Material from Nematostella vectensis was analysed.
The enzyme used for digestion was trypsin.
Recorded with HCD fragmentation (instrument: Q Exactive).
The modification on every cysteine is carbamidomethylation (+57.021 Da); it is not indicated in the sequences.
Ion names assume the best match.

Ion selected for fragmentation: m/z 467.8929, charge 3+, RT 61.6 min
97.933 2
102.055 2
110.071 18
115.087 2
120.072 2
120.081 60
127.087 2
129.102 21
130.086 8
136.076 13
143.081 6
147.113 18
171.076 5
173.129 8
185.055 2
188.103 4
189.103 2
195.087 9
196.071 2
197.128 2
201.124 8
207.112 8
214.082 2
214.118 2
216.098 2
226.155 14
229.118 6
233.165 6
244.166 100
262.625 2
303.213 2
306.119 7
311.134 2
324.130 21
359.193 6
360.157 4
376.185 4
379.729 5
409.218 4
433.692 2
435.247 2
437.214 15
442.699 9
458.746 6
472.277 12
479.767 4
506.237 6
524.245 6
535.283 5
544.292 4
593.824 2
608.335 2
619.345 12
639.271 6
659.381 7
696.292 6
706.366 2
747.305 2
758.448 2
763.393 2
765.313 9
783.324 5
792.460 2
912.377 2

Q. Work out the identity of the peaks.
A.
imm(E): 102.055
imm(H): 110.071
imm(F): 120.081
y1-18: 129.102
y1-17: 130.086
y1: 147.113
int(LS-28): 173.129
b2: 195.087
int(LS): 201.124
y2-18: 226.155
int(ID): 229.118
y2: 244.166
b5^2+: 262.625
b3-18: 306.119
b6-18^2+: 311.134
b3: 324.130
y3: 359.193
int(FID): 376.185
a4: 409.218
b4: 437.214
y4: 472.277
b5-18: 506.237
b5: 524.245
y5: 619.345
b6: 639.271
b7: 696.292
y7: 763.393
b8-18: 765.313
b8: 783.324
b9-18: 912.377

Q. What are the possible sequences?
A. HGELSDGSFIDPK
Match confidence: 0.99

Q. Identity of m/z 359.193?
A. The ion y3 gives the peak at m/z 359.193; it corresponds to the last 3 residues (DPK), charge 1+.

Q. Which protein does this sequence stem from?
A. F-actin-capping protein subunit alpha (NEMVEDRAFT_v1g242138, A7S181), residues 78 to 90 (other genes whose proteins hold it: 1).